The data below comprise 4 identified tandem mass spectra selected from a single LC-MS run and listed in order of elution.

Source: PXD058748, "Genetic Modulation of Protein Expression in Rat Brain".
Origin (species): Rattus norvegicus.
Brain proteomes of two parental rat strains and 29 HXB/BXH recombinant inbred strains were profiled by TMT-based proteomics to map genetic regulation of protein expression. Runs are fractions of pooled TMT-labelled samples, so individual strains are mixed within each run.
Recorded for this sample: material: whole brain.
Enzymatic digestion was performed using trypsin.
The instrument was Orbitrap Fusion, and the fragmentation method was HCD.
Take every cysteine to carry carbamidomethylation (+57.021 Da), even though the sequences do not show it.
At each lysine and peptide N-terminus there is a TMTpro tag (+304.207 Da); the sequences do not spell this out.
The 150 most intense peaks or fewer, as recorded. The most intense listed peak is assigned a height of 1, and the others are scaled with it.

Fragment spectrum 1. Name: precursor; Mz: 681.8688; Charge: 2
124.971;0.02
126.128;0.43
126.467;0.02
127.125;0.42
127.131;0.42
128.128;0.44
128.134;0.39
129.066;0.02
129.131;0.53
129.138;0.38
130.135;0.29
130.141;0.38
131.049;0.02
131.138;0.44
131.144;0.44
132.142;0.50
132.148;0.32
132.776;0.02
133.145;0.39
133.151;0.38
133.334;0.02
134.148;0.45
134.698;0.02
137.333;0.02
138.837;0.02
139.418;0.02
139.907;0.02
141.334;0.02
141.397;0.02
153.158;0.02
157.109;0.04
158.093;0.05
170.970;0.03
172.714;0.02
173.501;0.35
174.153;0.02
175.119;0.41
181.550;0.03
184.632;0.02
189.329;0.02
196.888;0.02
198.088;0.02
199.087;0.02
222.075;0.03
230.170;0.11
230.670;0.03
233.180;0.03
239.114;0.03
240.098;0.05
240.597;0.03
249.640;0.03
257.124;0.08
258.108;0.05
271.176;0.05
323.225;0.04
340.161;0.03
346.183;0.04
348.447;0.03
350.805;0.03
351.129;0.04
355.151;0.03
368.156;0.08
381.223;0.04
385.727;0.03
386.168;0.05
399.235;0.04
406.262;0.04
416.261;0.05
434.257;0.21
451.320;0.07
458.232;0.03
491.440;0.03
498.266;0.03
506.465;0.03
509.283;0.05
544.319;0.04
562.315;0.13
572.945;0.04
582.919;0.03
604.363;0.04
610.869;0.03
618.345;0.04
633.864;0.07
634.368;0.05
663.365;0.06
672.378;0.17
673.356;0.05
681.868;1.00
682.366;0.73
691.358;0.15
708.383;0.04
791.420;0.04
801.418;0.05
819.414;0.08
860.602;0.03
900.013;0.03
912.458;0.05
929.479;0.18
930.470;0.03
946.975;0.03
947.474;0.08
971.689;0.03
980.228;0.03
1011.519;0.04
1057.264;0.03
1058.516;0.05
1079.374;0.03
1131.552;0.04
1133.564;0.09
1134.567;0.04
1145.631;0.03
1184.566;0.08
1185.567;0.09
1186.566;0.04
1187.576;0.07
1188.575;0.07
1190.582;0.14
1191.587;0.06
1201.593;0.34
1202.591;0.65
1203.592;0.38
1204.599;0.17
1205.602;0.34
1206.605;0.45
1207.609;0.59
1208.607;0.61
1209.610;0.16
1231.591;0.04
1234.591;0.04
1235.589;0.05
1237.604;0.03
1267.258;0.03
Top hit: EQEQQQLR
Confidence: almost certain, 99%
Competing matches: n/a
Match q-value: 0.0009
From protein: Two pore calcium channel protein 1 (Tpcn1, Q9WTN5)
Observed mass: 1361.723 Da
Order taken from the database: Q6-L7
Ion assignments: tag reporter (126.128), tag reporter (127.125), tag reporter (127.131), tag reporter (128.128), tag reporter (128.134), tag reporter (129.131), tag reporter (129.138), tag reporter (130.135), tag reporter (130.141), tag reporter (131.138), tag reporter (131.144), tag reporter (132.142), tag reporter (132.148), tag reporter (133.145), tag reporter (133.151), tag reporter (134.148), y1-18 (157.109), y1-17 (158.093), y1 (175.119), y2-17 (271.176), int(QEQ-18) (368.156), int(QEQ) (386.168), y3-17 (399.235), a1 (406.262), y3 (416.261), b1 (434.257), int(QQQL) (498.266), y4 (544.319), b2 (562.315), a3 (663.365), y5 (672.378), precursor-17(2+) (673.356), precursor(2+) (681.868), precursor(2+) 13C (682.366), b3 (691.358), a4 (791.420), y6 (801.418), b4 (819.414), y7-17 (912.458), y7 (929.479), b5 (947.474), b6-17 (1058.516)

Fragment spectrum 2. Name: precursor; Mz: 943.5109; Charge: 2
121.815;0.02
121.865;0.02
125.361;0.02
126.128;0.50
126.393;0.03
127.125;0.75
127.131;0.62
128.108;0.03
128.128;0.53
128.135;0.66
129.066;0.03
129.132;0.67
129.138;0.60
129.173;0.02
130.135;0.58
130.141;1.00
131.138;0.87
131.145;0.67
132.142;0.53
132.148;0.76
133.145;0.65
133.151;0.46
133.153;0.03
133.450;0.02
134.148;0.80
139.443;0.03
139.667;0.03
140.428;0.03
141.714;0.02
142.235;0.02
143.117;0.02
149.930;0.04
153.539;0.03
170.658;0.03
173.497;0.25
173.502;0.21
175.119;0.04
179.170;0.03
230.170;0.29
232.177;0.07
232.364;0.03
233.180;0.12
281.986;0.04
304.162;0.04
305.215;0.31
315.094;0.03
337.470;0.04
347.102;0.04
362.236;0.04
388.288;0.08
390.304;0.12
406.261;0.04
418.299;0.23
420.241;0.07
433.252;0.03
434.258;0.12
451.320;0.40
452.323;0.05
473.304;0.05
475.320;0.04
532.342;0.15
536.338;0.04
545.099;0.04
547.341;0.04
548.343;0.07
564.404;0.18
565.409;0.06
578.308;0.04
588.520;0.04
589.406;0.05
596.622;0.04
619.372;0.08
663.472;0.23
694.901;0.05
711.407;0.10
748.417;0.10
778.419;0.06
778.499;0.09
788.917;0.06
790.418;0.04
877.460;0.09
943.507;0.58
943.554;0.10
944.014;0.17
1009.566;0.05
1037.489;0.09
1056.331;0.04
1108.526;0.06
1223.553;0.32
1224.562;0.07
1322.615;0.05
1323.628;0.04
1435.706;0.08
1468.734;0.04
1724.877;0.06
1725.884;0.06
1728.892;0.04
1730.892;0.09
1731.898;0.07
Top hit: LNSEECADVLK
Confidence: almost certain, 99%
Competing matches: n/a
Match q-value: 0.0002
Observed mass: 1885.007 Da
Order taken from the database: none
Ion assignments: tag reporter (126.128), tag reporter (127.125), tag reporter (127.131), tag reporter (128.128), tag reporter (128.135), tag reporter (129.132), tag reporter (129.138), tag reporter (130.135), tag reporter (130.141), tag reporter (131.138), tag reporter (131.145), tag reporter (132.142), tag reporter (132.148), tag reporter (133.145), tag reporter (133.151), tag reporter (133.153), tag reporter (134.148), intact tag (305.215), int(CAD) (347.102), a1 (390.304), b1 (418.299), y1 (451.320), y1 13C (452.323), b2 (532.342), y2 (564.404), y2 13C (565.409), b3 (619.372), y3 (663.472), b4 (748.417), y4 (778.499), b5 (877.460), precursor(2+) (943.507), precursor(2+) 13C (944.014), y6 (1009.566), b6 (1037.489), b7 (1108.526), b8 (1223.553), b8 13C (1224.562), b9 (1322.615), b9 13C (1323.628), b10 (1435.706), y10 (1468.734)

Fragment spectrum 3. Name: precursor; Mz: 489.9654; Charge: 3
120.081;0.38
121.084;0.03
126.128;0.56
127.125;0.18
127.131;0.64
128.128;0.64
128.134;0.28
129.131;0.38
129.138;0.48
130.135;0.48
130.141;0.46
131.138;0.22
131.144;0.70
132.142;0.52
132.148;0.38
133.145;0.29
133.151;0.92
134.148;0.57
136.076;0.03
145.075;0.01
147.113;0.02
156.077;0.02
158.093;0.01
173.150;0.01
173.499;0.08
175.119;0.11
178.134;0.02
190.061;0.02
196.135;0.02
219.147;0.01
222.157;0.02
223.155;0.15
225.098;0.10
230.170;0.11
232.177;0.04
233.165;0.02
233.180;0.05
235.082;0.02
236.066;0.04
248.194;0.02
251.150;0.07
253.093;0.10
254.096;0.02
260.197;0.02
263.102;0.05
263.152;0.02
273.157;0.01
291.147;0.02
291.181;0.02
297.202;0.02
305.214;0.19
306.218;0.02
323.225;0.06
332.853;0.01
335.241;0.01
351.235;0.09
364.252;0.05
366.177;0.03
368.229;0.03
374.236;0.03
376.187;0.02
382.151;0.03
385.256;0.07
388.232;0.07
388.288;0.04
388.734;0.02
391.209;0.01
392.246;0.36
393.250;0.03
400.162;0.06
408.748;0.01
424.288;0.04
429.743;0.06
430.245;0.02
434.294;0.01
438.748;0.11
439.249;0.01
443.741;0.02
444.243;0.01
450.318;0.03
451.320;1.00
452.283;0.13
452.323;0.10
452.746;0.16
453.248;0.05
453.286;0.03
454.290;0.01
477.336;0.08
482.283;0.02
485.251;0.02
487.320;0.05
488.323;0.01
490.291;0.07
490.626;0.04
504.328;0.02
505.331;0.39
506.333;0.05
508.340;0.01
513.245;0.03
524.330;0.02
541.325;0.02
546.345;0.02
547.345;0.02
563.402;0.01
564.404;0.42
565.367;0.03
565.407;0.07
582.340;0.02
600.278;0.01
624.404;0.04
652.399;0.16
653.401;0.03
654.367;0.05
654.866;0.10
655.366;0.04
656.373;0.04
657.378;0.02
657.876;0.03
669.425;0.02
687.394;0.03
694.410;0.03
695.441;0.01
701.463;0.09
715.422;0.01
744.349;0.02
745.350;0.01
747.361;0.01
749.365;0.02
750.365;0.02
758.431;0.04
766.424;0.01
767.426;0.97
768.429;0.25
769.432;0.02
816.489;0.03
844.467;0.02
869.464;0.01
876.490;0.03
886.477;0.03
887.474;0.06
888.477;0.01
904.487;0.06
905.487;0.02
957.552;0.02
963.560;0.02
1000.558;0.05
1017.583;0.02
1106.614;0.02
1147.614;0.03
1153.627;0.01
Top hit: SIFDHIK
Confidence: almost certain, 99%
Competing matches: n/a
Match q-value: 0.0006
Observed mass: 1466.874 Da
Order taken from the database: none
Ion assignments: F immonium (120.081), F immonium 13C (121.084), tag reporter (126.128), tag reporter (127.125), tag reporter (127.131), tag reporter (128.128), tag reporter (128.134), tag reporter (129.131), tag reporter (129.138), tag reporter (130.135), tag reporter (130.141), tag reporter (131.138), tag reporter (131.144), tag reporter (132.142), tag reporter (132.148), tag reporter (133.145), tag reporter (133.151), tag reporter (134.148), int(HI-28) (223.155), int(DH-28) (225.098), int(HI) (251.150), int(DH) (253.093), int(DH) 13C (254.096), int(FD) (263.102), intact tag (305.214), intact tag 13C (306.218), y3(2+) (351.235), a1 (364.252), int(DHI) (366.177), int(IFD) (376.187), b1 (392.246), b1 13C (393.250), int(FDH) (400.162), y4(2+) (408.748), y1-17 (434.294), b5-18(2+) (443.741), b5-18(2+) 13C (444.243), y1 (451.320), y1 13C (452.323), b5(2+) (452.746), b5(2+) 13C (453.248), a2 (477.336), y5(2+) (482.283), b2-18 (487.320), b2-18 13C (488.323), b2 (505.331), b2 13C (506.333), int(IFDH) (513.245), y2 (564.404), y2 13C (565.407), a3 (624.404), b3 (652.399), b3 13C (653.401), y3 (701.463), b4 (767.426), b4 13C (768.429), b4 13C2 (769.432), y4 (816.489), a5 (876.490), b5-18 (886.477), b5 (904.487), b5 13C (905.487), y5 (963.560)

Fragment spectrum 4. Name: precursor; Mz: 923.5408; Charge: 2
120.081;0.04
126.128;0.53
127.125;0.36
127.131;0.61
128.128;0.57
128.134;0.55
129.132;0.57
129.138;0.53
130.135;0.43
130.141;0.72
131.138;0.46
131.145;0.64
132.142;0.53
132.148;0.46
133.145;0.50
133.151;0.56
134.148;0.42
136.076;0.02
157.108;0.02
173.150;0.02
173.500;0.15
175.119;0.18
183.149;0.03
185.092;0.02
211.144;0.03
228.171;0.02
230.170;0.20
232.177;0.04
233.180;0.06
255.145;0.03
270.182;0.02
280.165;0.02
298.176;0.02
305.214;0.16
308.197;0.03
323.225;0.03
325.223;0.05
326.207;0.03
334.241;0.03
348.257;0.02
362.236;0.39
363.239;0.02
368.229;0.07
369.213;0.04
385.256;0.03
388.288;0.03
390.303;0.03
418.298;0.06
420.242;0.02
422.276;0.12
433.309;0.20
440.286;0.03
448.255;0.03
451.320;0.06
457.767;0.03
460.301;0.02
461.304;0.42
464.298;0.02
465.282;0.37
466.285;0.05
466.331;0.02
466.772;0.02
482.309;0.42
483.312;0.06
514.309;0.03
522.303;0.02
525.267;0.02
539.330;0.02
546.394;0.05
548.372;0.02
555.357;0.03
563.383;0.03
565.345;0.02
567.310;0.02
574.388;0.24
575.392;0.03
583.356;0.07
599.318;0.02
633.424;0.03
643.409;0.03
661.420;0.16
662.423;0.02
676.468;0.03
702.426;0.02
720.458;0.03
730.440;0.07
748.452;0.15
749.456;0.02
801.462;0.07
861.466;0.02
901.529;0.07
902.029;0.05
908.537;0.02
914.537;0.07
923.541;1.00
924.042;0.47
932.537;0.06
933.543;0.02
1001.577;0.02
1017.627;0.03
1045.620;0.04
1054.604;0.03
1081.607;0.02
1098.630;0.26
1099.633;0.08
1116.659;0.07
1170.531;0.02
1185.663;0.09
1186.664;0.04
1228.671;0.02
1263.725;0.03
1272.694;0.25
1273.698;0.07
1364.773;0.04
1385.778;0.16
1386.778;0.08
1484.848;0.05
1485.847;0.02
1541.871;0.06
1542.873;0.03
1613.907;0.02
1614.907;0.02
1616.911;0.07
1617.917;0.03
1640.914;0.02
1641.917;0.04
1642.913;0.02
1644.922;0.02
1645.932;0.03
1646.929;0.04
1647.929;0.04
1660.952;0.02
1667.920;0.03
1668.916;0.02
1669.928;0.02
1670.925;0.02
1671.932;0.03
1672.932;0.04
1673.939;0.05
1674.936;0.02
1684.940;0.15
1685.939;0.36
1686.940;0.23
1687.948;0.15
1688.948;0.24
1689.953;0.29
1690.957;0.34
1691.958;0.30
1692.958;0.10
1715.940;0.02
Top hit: GVLSSPSLAFTPPIR
Confidence: almost certain, 99%
Competing matches: n/a
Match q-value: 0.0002
From protein: Nucleoporin NUP35 (Nup35, Q68FY1)
Observed mass: 1845.067 Da
Order taken from the database: P13-I14
Ion assignments: F immonium (120.081), tag reporter (126.128), tag reporter (127.125), tag reporter (127.131), tag reporter (128.128), tag reporter (128.134), tag reporter (129.132), tag reporter (129.138), tag reporter (130.135), tag reporter (130.141), tag reporter (131.138), tag reporter (131.145), tag reporter (132.142), tag reporter (132.148), tag reporter (133.145), tag reporter (133.151), tag reporter (134.148), y1-18 (157.108), y1 (175.119), int(PI-28) (183.149), int(SP) (185.092), int(PI) (211.144), int(PSL-18) (280.165), int(PSL) (298.176), intact tag (305.214), int(PPI) (308.197), a1 (334.241), b1 (362.236), b1 13C (363.239), y3-17 (368.229), int(PSLA) (369.213), y3 (385.256), a2 (433.309), b2 (461.304), y4-18 (464.298), y4-17 (465.282), y4-17 13C (466.285), y4 (482.309), y4 13C (483.312), a3 (546.394), y5-18 (565.345), b3 (574.388), b3 13C (575.392), y5 (583.356), a4 (633.424), b4-18 (643.409), b4 (661.420), b4 13C (662.423), a5 (720.458), b5-18 (730.440), b5 (748.452), b5 13C (749.456), y7 (801.462), y8 (914.537), precursor(2+) (923.541), precursor(2+) 13C (924.042), b7 (932.537), b7 13C (933.543), y9 (1001.577), a8 (1017.627), b8 (1045.620), y10-17 (1081.607), y10 (1098.630), y10 13C (1099.633), b9 (1116.659), y11 (1185.663), y11 13C (1186.664), b10 (1263.725), y12 (1272.694), y12 13C (1273.698), b11 (1364.773), y13 (1385.778), y13 13C (1386.778), y14 (1484.848), y14 13C (1485.847)